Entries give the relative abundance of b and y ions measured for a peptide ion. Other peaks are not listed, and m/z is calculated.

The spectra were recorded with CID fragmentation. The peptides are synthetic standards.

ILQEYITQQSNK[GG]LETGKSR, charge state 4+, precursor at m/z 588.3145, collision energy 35
227.175 Th / 9 b2
355.234 Th / 3 b3
454.576 Th / 1 y11³⁺
484.277 Th / 2 b4
497.262 Th / 3 y12³⁺
516.793 Th / 3 y8²⁺
530.945 Th / 11 y13³⁺
568.639 Th / 8 y14³⁺
573.815 Th / 2 y9²⁺
617.331 Th / 6 y10²⁺
622.994 Th / 16 y15³⁺
647.340 Th / 3 b5
666.008 Th / 31 y16³⁺
681.360 Th / 8 y11²⁺
697.036 Th / 7 b17³⁺
708.694 Th / 100 y17³⁺
745.390 Th / 2 y12²⁺
746.389 Th / 23 y18³⁺
760.424 Th / 3 b6
795.913 Th / 7 y13²⁺
852.455 Th / 3 y14²⁺
933.987 Th / 5 y15²⁺
998.508 Th / 3 y16²⁺

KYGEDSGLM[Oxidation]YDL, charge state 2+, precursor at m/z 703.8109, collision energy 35
247.129 Th / 5 y2
292.166 Th / 2 b2
410.192 Th / 9 y3
425.701 Th / 4 b8²⁺
478.230 Th / 5 b4
499.218 Th / 6 b9²⁺
557.228 Th / 11 y4
580.750 Th / 6 b10²⁺
593.257 Th / 9 b5
638.264 Th / 100 b11²⁺
670.312 Th / 2 y5
680.289 Th / 7 b6
727.333 Th / 2 y6
737.310 Th / 3 b7
814.365 Th / 6 y7
850.394 Th / 19 b8
929.392 Th / 5 y8
997.430 Th / 36 b9
1115.456 Th / 2 y10
1160.493 Th / 16 b10
1275.520 Th / 4 b11

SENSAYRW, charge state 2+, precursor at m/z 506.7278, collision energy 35
205.097 Th / 22 y1
217.082 Th / 48 b2
331.125 Th / 8 b3
341.669 Th / 1 y5²⁺
361.198 Th / 32 y2
398.690 Th / 16 y6²⁺
404.683 Th / 9 b7²⁺
418.157 Th / 16 b4
463.212 Th / 3 y7²⁺
489.194 Th / 57 b5
524.262 Th / 80 y3
595.299 Th / 42 y4
652.257 Th / 8 b6
682.331 Th / 38 y5
796.374 Th / 100 y6
808.358 Th / 49 b7

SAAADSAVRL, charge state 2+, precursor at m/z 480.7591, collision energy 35
159.076 Th / 20 b2
230.114 Th / 29 b3
273.174 Th / 5 y5²⁺
288.203 Th / 36 y2
301.151 Th / 23 b4
330.687 Th / 2 y6²⁺
366.206 Th / 3 y7²⁺
387.271 Th / 32 y3
401.725 Th / 30 y8²⁺
415.212 Th / 100 b9²⁺
416.178 Th / 64 b5
437.243 Th / 4 y9²⁺
458.309 Th / 31 y4
503.210 Th / 12 b6
545.341 Th / 31 y5
574.247 Th / 15 b7
660.367 Th / 67 y6
673.315 Th / 20 b8
731.405 Th / 37 y7
802.442 Th / 44 y8
829.416 Th / 15 b9

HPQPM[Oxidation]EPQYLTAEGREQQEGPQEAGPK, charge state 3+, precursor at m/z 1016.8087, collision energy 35
372.224 Th / 3 y4
726.378 Th / 2 y7
727.355 Th / 1 y13²⁺
736.308 Th / 1 b6
755.866 Th / 8 y14²⁺
783.400 Th / 11 y8
820.387 Th / 3 y15²⁺
855.906 Th / 1 y16²⁺
906.430 Th / 5 y17²⁺
912.442 Th / 2 y9
961.420 Th / 1 b8
962.972 Th / 5 y18²⁺
1004.963 Th / 63 b17²⁺
1044.503 Th / 2 y19²⁺
1124.483 Th / 5 b9
1133.513 Th / 4 b19²⁺
1157.059 Th / 23 y21²⁺
1221.580 Th / 3 y22²⁺
1339.101 Th / 3 b23²⁺
1343.624 Th / 100 y24²⁺
1374.620 Th / 2 b24²⁺
1403.130 Th / 2 b25²⁺
1407.654 Th / 11 y25²⁺
1456.180 Th / 3 y26²⁺

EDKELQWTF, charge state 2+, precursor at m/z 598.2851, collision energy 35
245.077 Th / 1 b2
267.134 Th / 36 y2
373.172 Th / 3 b3
453.213 Th / 81 y3
465.222 Th / 3 b7²⁺
476.250 Th / 3 y7²⁺
502.214 Th / 20 b4
515.746 Th / 100 b8²⁺
533.764 Th / 2 y8²⁺
581.272 Th / 43 y4
615.298 Th / 15 b5
694.356 Th / 4 y5
743.357 Th / 52 b6
823.398 Th / 6 y6
929.436 Th / 26 b7
951.493 Th / 5 y7
1030.484 Th / 18 b8
1066.520 Th / 1 y8

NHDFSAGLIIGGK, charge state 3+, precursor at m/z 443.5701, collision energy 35
147.113 Th / 1 y1
184.072 Th / 1 b3²⁺
204.134 Th / 4 y2
244.166 Th / 18 y5²⁺
261.156 Th / 48 y3
301.122 Th / 14 b5²⁺
329.218 Th / 36 y7²⁺
336.640 Th / 14 b6²⁺
365.151 Th / 32 b7²⁺
367.136 Th / 1 b3
374.240 Th / 91 y4
408.253 Th / 18 y9²⁺
421.693 Th / 80 b8²⁺
478.235 Th / 71 b9²⁺
487.324 Th / 100 y5
514.204 Th / 3 b4
534.777 Th / 52 b10²⁺
563.288 Th / 48 b11²⁺
591.799 Th / 2 b12²⁺
600.408 Th / 13 y6
601.237 Th / 13 b5
657.429 Th / 32 y7
672.274 Th / 21 b6
728.466 Th / 5 y8
729.295 Th / 29 b7
842.379 Th / 27 b8
955.463 Th / 5 b9

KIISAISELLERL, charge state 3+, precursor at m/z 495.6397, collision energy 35
265.668 Th / 3 y4²⁺
288.203 Th / 5 y2
322.211 Th / 5 y5²⁺
355.270 Th / 2 b3
357.231 Th / 2 b7²⁺
417.246 Th / 28 y3
421.753 Th / 7 b8²⁺
430.248 Th / 4 y7²⁺
478.295 Th / 23 b9²⁺
486.790 Th / 2 y8²⁺
513.340 Th / 3 b5
530.330 Th / 34 y4
534.837 Th / 23 b10²⁺
599.358 Th / 6 b11²⁺
626.424 Th / 7 b6
643.414 Th / 7 y5
677.409 Th / 100 b12²⁺
678.909 Th / 17 y12²⁺
713.456 Th / 2 b7
772.456 Th / 1 y6
842.498 Th / 13 b8
955.582 Th / 7 b9

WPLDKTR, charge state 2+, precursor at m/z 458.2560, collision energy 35
175.119 Th / 27 y1
276.167 Th / 18 y2
284.139 Th / 18 b2
316.690 Th / 18 y5²⁺
365.216 Th / 100 y6²⁺
371.200 Th / 18 b6²⁺
397.223 Th / 9 b3
404.262 Th / 36 y3
512.250 Th / 18 b4
519.289 Th / 27 y4
632.373 Th / 64 y5
729.425 Th / 55 y6
741.393 Th / 18 b6